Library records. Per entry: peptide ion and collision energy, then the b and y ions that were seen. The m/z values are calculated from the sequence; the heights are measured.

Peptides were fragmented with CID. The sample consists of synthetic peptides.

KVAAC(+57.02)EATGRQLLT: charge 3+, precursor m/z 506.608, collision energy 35
228.171	4	b2+
233.150	25	y2+
265.641	2	b5++
299.208	3	b3+
330.163	8	b6++
344.211	1	y6++
346.234	3	y3+
365.681	21	b7++
370.245	5	b4+
394.735	9	y7++
416.205	27	b8++
430.253	9	y8++
444.716	6	b9++
474.292	16	y4+
494.775	535	y9++
522.766	10	b10++
530.276	6	b5+
574.790	2	y10++
586.796	33	b11++
610.309	1	y11++
630.393	12	y5+
643.338	225	b12++
645.827	1	y12++
659.318	20	b6+
687.415	40	y6+
695.361	11	y13++
699.880	999	b13++
730.355	13	b7+
788.462	10	y7+
831.403	2	b8+
859.500	1	y8+
888.424	1	b9+
988.542	1	y9+
1044.526	2	b10+
1172.584	1	b11+

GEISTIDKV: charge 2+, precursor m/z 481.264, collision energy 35
187.071	221	b2+
246.181	65	y2+
288.174	11	y5++
300.155	227	b3+
361.208	133	y3+
387.187	125	b4+
388.232	252	y7++
422.724	999	b8++
474.292	116	y4+
488.235	29	b5+
575.340	160	y5+
601.319	102	b6+
662.372	759	y6+
716.346	104	b7+
775.456	343	y7+
844.441	658	b8+
904.499	1	y8+

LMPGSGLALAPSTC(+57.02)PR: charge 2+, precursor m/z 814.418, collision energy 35
245.132	2	b2+
272.172	3	y2+
342.185	1	b3+
399.206	1	b4+
432.202	7	y3+
486.238	3	b5+
533.250	2	y4+
543.260	4	b6+
543.292	4	y10++
571.803	1	y11++
615.319	1	y12++
620.282	4	y5+
643.830	1	y13++
656.344	22	b7+
692.356	999	y14++
717.335	249	y6+
727.381	40	b8+
757.876	11	y15++
788.372	150	y7+
840.465	76	b9+
901.456	70	y8+
911.502	168	b10+
972.493	52	y9+
1008.555	2	b11+
1085.577	12	y10+
1095.587	2	b12+
1142.599	11	y11+
1196.634	4	b13+
1229.631	4	y12+
1286.652	3	y13+
1356.665	6	b14+
1383.705	19	y14+
1453.718	1	b15+

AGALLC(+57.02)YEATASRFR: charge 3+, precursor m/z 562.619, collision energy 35
175.119	1	y1+
200.103	36	b3+
239.648	1	y3++
283.164	3	y4++
313.187	71	b4+
318.682	2	y5++
322.187	1	y2+
369.206	3	y6++
404.725	10	y7++
426.271	80	b5+
469.246	21	y8++
478.288	1	y3+
550.778	118	y9++
586.302	12	b6+
630.793	572	y10++
636.358	1	y5+
687.335	999	y11++
737.405	6	y6+
743.877	310	y12++
749.365	4	b7+
756.369	1	b14++
779.396	127	y13++
807.906	100	y14++
808.442	100	y7+
878.408	3	b8+
937.485	1	y8+
949.445	2	b9+
1050.492	1	b10+

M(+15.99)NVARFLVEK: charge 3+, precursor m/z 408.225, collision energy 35
147.113	82	y1+
188.116	20	y3++
244.658	56	y4++
262.086	105	b2+
276.155	63	y2+
318.192	14	y5++
361.154	113	b3+
368.184	33	b6++
375.224	320	y3+
396.242	303	y6++
424.726	39	b7++
431.761	999	y7++
432.191	999	b4+
474.260	62	b8++
481.295	411	y8++
488.308	65	y4+
538.317	320	y9++
538.781	277	b9++
588.292	22	b5+
635.376	40	y5+
735.361	20	b6+
791.477	1	y6+
848.445	10	b7+
947.513	5	b8+

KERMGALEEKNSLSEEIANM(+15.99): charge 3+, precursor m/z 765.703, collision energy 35
258.145	18	b2+
273.147	3	b4++
280.096	84	y2+
301.658	1	b5++
337.176	4	b6++
351.133	72	y3+
393.718	9	b7++
414.246	12	b3+
458.239	25	b8++
464.217	43	y4+
522.761	27	b9++
545.286	17	b4+
586.808	71	b10++
593.260	33	y5+
602.308	22	b5+
626.298	34	y11++
643.830	41	b11++
673.345	34	b6+
687.346	49	b12++
690.819	65	y12++
722.303	94	y6+
743.888	475	b13++
755.341	16	y13++
786.429	23	b7+
787.404	81	b14++
809.335	40	y7+
847.401	10	y15++
851.925	163	b15++
875.912	7	y16++
915.472	29	b8+
916.446	331	b16++
922.419	17	y8+
941.432	7	y17++
972.988	999	b17++
1008.507	934	b18++
1009.451	190	y9+
1019.483	10	y18++
1044.514	21	b9+
1065.528	639	b19++
1084.004	77	y19++
1123.494	17	y10+
1172.609	7	b10+
1251.589	18	y11+
1286.652	7	b11+
1380.631	7	y12+
1486.768	1	b13+
1509.674	2	y13+

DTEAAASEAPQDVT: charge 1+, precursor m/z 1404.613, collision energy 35
417.162	1	b4+
462.219	1	y4+
488.199	4	b5+
559.236	381	b6+
559.272	381	y5+
630.309	184	y6+
646.268	10	b7+
759.352	23	y7+
775.310	35	b8+
846.348	339	b9+
846.384	339	y8+
917.421	54	y9+
943.400	10	b10+
988.458	35	y10+
1059.495	33	y11+
1071.459	27	b11+
1186.486	56	b12+
1188.538	18	y12+
1285.554	999	b13+
1289.586	3	y13+

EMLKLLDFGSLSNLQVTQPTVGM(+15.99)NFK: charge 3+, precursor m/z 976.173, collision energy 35
294.181	4	y2+
308.180	1	b5++
356.178	7	y6++
374.174	6	b3+
408.224	16	y3+
422.236	1	b7++
455.229	32	y8++
502.269	15	b4+
519.258	11	y9++
524.281	2	b9++
555.260	17	y4+
569.782	25	y10++
612.281	144	y5+
615.353	18	b5+
619.316	21	y11++
624.339	3	b11++
683.345	34	y12++
711.349	57	y6+
724.876	11	b13++
728.438	52	b6+
739.887	15	y13++
781.418	79	b14++
796.909	8	y14++
812.397	34	y7+
840.425	46	y15++
843.464	67	b7+
845.448	110	b15++
894.982	149	b16++
896.967	12	y16++
909.450	999	y8+
940.483	13	y17++
945.506	122	b17++
968.993	1	y18++
990.533	36	b8+
1037.508	102	y9+
1042.528	49	y19++
1047.554	22	b9+
1058.061	12	b19++
1100.041	27	y20++
1108.585	35	b20++
1134.586	26	b10+
1138.556	281	y10+
1156.583	12	y21++
1158.119	108	b21++
1186.630	12	b22++
1213.125	8	y22++
1237.625	110	y11+
1247.670	46	b11+
1260.148	12	b23++
1277.173	7	y23++
1317.169	20	b24++
1333.715	7	y24++
1334.702	23	b12+
1365.683	55	y12+
1448.745	17	b13+
1478.767	6	y13+
1561.829	33	b14+
1592.810	5	y14+
1679.842	5	y15+
1689.888	16	b15+
1788.956	18	b16+
1792.926	1	y16+
1890.004	10	b17+

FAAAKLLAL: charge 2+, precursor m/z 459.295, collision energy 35
132.102	24	y1+
203.139	133	y2+
219.113	464	b2+
245.145	21	b5++
279.205	1	y5++
290.150	129	b3+
314.723	1	y6++
316.223	21	y3+
350.242	24	y7++
358.229	7	b7++
361.187	69	b4+
385.760	12	y8++
393.747	93	b8++
429.307	22	y4+
489.282	19	b5+
557.402	103	y5+
602.366	30	b6+
628.439	207	y6+
699.476	999	y7+
715.450	245	b7+
770.513	61	y8+
786.487	312	b8+

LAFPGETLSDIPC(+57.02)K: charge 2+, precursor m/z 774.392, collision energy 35
307.143	18	y2+
332.197	38	b3+
404.196	284	y3+
429.250	6	b4+
486.271	5	b5+
517.280	97	y4+
560.271	1	y10++
608.798	999	y11++
615.314	33	b6+
632.307	28	y5+
682.332	765	y12++
716.361	18	b7+
717.850	9	y13++
719.339	72	y6+
829.445	31	b8+
832.423	34	y7+
916.477	18	b9+
933.471	63	y8+
1031.504	67	b10+
1062.514	18	y9+
1119.535	34	y10+
1144.589	297	b11+
1216.588	347	y11+
1241.641	4	b12+
1363.656	19	y12+
1401.672	11	b13+
1434.693	1	y13+

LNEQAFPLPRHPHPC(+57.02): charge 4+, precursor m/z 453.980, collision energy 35
179.048	4	y1+
207.084	1	y3++
216.429	1	y5+++
228.134	14	b2+
255.610	2	y4++
268.462	1	y6+++
276.101	69	y2+
324.140	1	y5++
338.508	57	y8+++
357.177	8	b3+
370.859	129	y9+++
402.190	6	y6++
413.160	5	y3+
419.882	36	y10+++
435.235	9	b11+++
443.561	10	y11+++
467.586	1	b12+++
485.235	20	b4+
486.247	12	y12+++
507.259	21	y8++
510.213	6	y4+
513.272	98	b13+++
529.261	25	y13+++
545.623	5	b14+++
555.785	641	y9++
556.273	999	b5+
567.276	33	y14+++
629.319	41	y10++
647.272	5	y5+
652.349	3	b11++
664.838	7	y11++
700.875	1	b12++
703.341	21	b6+
728.867	3	y12++
769.405	1	b13++
793.388	1	y13++
800.394	3	b7+
803.373	1	y6+
817.931	1	b14++
900.426	1	y7+

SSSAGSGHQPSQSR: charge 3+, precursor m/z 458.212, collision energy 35
175.071	85	b2+
175.119	85	y1+
239.124	3	y4++
262.103	17	b3+
262.151	17	y2+
287.651	23	y5++
333.140	36	b4+
336.141	10	b8++
351.680	5	y6++
390.162	30	b5+
390.210	30	y3+
400.170	192	b9++
448.696	109	b10++
448.720	109	y8++
477.194	27	b6+
477.242	27	y4+
492.212	130	b11++
492.236	130	y9++
520.747	678	y10++
534.215	21	b7+
556.242	201	b12++
556.266	201	y11++
574.294	50	y5+
599.758	999	b13++
599.782	999	y12++
643.298	62	y13++
671.274	4	b8+
702.353	5	y6+
799.333	4	b9+
983.418	1	b11+
983.465	1	y9+
1040.487	1	y10+
1111.476	1	b12+
1111.524	1	y11+

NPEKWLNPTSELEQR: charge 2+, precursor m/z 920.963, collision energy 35
303.178	64	y2+
341.146	79	b3+
431.717	2	y7++
432.220	39	y3+
469.241	69	b4+
480.243	39	y8++
490.253	9	b8++
537.265	10	y9++
545.304	109	y4+
584.293	4	b10++
648.815	5	b11++
655.320	200	b5+
674.347	40	y5+
686.846	12	y11++
705.357	6	b12++
750.894	460	y12++
761.379	74	y6+
768.404	369	b6+
815.415	192	y13++
833.907	17	b14++
862.427	70	y7+
863.942	279	y14++
882.447	275	b7+
959.479	999	y8+
979.500	11	b8+
1073.522	790	y9+
1080.547	22	b9+
1167.579	17	b10+
1186.606	499	y10+
1296.622	41	b11+
1372.686	668	y11+
1409.706	27	b12+
1500.781	120	y12+
1538.749	63	b13+
1629.823	11	y13+
1666.807	27	b14+